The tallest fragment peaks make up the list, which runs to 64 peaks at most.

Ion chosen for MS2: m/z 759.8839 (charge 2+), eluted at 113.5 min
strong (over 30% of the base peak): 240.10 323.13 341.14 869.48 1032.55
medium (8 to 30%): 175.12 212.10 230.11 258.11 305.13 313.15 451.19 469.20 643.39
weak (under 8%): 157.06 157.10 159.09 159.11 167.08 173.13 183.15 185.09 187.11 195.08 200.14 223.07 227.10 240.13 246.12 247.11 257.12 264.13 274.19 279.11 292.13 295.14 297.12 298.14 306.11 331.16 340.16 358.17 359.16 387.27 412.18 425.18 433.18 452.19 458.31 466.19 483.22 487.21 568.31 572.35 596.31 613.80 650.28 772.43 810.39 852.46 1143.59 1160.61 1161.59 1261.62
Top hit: (fo)-QTTQYPEANALVR [very likely, 90%]
Formula: C65H103N19O23 | Calculated monoisotopic mass: 1517.7474 Da | Error: +3.8 ppm | Matched intensity: 70% | Cleavages seen: 12 of 12 | Precursor neutral mass: 1517.753 Da
Explained peaks: 869.48 [y8] | 341.14 [b3-H2O] | 1032.55 [y9] | 240.10 [b2-H2O] | 175.12 [y1] | 230.11 [a2] | 258.11 [b2] | 469.20 [b4-H2O] | 643.39 [y6] | 359.16 [b3] | 1160.61 [y10] | 483.22 [internal PEANA] | 157.06 [b1] | 650.28 [b5] | 274.19 [y2] | 227.10 [internal PE] | 298.14 [internal PEA] | 331.16 [a3] | 264.13 [internal QY-CO] | 572.35 [y5] | 1143.59 [y10-NH3] | 387.27 [y3] | 257.12 [internal ANA] | 852.46 [y8-NH3] | 772.43 [y7] | 458.31 [y4] | 596.31 [internal PEANAL] | 292.13 [internal QY] | 412.18 [internal PEAN] | 487.21 [b4]

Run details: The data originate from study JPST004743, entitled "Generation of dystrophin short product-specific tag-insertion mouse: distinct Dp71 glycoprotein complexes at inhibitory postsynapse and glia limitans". Sample origin: Mus musculus. Peptides were produced with trypsin as the protease. The instrument was Q Exactive, and the fragmentation method was HCD.